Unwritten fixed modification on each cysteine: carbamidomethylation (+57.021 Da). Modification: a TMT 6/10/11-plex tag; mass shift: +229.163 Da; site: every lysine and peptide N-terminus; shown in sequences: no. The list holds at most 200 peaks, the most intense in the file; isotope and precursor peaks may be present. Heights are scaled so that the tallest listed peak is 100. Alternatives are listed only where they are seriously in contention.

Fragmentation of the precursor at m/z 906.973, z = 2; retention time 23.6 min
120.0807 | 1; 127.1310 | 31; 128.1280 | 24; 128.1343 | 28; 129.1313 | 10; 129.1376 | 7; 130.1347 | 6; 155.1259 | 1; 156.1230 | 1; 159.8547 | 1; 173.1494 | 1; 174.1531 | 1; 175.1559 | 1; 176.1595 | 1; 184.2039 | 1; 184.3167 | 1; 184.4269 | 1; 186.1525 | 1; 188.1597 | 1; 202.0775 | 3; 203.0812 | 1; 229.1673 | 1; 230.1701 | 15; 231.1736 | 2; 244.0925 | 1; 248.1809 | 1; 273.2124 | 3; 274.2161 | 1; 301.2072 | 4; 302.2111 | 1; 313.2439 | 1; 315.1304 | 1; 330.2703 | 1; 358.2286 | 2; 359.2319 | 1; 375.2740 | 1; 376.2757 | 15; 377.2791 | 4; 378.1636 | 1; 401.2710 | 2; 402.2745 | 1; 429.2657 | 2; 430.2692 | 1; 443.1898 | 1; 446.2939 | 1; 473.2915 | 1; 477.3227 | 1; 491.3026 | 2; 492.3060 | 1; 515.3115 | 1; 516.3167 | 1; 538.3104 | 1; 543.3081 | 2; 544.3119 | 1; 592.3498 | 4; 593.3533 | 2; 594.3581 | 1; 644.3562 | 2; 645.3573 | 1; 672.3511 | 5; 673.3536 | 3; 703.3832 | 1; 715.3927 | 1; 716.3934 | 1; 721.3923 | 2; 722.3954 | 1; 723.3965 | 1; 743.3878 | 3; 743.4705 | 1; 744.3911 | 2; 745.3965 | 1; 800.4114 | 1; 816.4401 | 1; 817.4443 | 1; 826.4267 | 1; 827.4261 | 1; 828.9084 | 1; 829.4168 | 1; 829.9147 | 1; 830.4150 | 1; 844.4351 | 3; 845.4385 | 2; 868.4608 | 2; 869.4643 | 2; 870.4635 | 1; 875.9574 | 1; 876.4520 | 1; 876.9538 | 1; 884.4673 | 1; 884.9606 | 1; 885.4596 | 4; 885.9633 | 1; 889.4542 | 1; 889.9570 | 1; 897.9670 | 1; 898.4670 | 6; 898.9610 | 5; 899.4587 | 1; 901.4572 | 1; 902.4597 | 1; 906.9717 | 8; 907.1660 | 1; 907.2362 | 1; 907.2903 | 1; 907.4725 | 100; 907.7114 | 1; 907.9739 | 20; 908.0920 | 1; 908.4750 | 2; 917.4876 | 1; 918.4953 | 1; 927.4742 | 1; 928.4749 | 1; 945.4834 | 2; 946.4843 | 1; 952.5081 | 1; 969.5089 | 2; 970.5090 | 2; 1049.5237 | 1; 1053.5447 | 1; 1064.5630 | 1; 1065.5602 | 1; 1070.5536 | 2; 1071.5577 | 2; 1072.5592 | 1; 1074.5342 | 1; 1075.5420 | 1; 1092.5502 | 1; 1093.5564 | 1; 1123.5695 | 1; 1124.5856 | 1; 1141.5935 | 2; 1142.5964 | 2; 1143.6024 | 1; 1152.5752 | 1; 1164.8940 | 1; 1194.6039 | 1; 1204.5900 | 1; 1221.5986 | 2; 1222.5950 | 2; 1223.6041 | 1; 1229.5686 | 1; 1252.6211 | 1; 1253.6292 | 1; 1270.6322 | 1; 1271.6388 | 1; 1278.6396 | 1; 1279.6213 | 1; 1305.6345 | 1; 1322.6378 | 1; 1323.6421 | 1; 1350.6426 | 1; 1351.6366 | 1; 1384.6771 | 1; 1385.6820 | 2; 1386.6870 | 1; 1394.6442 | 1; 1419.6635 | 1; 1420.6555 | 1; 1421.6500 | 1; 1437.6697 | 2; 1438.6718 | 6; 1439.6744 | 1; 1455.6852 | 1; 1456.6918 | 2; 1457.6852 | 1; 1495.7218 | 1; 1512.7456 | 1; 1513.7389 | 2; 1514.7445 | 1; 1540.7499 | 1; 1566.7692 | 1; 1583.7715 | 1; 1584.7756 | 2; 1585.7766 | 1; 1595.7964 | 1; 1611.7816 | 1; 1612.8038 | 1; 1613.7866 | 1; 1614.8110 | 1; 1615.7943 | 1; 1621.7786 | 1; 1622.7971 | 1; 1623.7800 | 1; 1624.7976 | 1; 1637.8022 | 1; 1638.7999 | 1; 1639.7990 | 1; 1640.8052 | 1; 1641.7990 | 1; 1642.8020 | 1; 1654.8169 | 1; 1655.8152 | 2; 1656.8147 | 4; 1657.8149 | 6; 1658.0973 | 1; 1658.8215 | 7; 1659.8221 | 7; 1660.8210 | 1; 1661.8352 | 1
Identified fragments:
- y(1) +K, 376.2757
- y(2) +D, 491.3026
- y(3) +T, 592.3498
- y(4) +E, 721.3923
- y(5) +F, 868.4608
- y(6) +T, 969.5089
- y(7) +T, 1070.5536
- y(8) +A, 1141.5935
- y(9) +E, 1270.6322
- y(10) +N, 1384.6771
- y(12) +GA, 1512.7456
- b(1) +A, 301.2072
- b(2) +G, 358.2286
- b(3) +A, 429.2657
- b(4) +N, 543.3081
- b(5) +E, 672.3511
- b(6) +A, 743.3878
- b(7) +T, 844.4351
- b(8) +T, 945.4834
- b(9) +F, 1092.5502
- b(10) +E, 1221.5986
- b(11) +T, 1322.6378
- b(12) +D, 1437.6697
- y(2)-H2O, 473.2915
- y(4)-H2O, 703.3832
- y(9)-H2O, 1252.6211
- y(12)-NH3, 1495.7218
- b(7)-H2O, 826.4267
- b(8)-H2O, 927.4742
- b(9)-H2O, 1074.5342
- b(12)-H2O, 1419.6635
- a(1), 273.2124
- a(3), 401.2710
- a(4), 515.3115
- a(5), 644.3562
- a(6), 715.3927
- a(7), 816.4401
- a(8), 917.4876
- a(9), 1064.5630
- prec-H2O^2+, 897.9670
- prec-NH3^2+, 898.4670
- prec^2+, 906.9717
- internal NE, 244.0925
- internal ANE, 315.1304
- internal TFE, 378.1636
- immonium F, 120.0807
- cleaved tag, 230.1701
- reporter ion, 127.1310
- reporter ion, 128.1280
- reporter ion, 128.1343
- reporter ion, 129.1313
- reporter ion, 129.1376
- reporter ion, 130.1347
- cleaved tag iso1, 231.1736
- a(1) iso1, 274.2161
- b(1) iso1, 302.2111
- b(2) iso1, 359.2319
- y(1) iso1, 377.2791
- a(3) iso1, 402.2745
- b(3) iso1, 430.2692
- y(2) iso1, 492.3060
- a(4) iso1, 516.3167
- b(4) iso1, 544.3119
- y(3) iso1, 593.3533
- y(3) iso2, 594.3581
- a(5) iso1, 645.3573
- b(5) iso1, 673.3536
- a(6) iso1, 716.3934
- y(4) iso1, 722.3954
- y(4) iso2, 723.3965
- b(6) iso1, 744.3911
- b(6) iso2, 745.3965
- a(7) iso1, 817.4443
- b(7)-H2O iso1, 827.4261
- b(7) iso1, 845.4385
- y(5) iso1, 869.4643
- y(5) iso2, 870.4635
- prec-NH3^2+ iso1, 898.9610
- prec-NH3^2+ iso2, 899.4587
- a(8) iso1, 918.4953
- b(8)-H2O iso1, 928.4749
- b(8) iso1, 946.4843
- y(6) iso1, 970.5090
- y(7) iso1, 1071.5577
- y(7) iso2, 1072.5592
- b(9) iso1, 1093.5564
First choice: AGANEATTFETDK (0.99)
Modified residues: only the fixed ones; Formula: C72[13C]8H127N17[15N]2O28; Intensity explained: 54%; Bonds covered: 12 of 12; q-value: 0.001; Observed mass: 1811.931 Da; Residues whose order the peaks leave open: none

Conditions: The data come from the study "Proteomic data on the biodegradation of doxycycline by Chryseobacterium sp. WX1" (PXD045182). The sample originates from Chryseobacterium sp. P567. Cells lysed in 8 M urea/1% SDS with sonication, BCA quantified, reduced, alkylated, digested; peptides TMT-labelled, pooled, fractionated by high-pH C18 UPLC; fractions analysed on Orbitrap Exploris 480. Sample details: strain: WX1; material: cells; time: 24 h; medium: doxycycline degradation medium. The peptides come from proteins digested with trypsin. Fragmentation was carried out by HCD, with Orbitrap Exploris 480 as the instrument.